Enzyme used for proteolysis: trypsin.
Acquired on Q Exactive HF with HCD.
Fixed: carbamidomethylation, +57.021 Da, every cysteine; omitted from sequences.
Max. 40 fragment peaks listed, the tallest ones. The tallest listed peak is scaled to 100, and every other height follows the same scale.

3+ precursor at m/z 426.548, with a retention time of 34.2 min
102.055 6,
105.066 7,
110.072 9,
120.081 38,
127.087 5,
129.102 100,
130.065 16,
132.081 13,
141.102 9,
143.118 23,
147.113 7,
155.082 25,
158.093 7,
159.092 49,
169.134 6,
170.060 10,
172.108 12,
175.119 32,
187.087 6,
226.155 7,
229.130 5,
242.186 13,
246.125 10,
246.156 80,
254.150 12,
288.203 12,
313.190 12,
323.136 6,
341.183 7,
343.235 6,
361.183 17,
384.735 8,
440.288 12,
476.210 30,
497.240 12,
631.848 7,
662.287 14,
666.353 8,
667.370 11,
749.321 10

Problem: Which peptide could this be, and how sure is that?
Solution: FKPGVSWDDAR - near certain

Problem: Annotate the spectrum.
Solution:
175.119 y1
246.156 y2
361.183 y3
476.210 y4
662.287 y5
749.321 y6
158.093 y1-NH3
229.130 y2-NH3
323.136 y5-NH3 2+
127.087 internal PG-CO
155.082 internal PG
226.155 internal KP
254.150 internal PGV
341.183 internal PGVS
120.081 imm. F
159.092 imm. W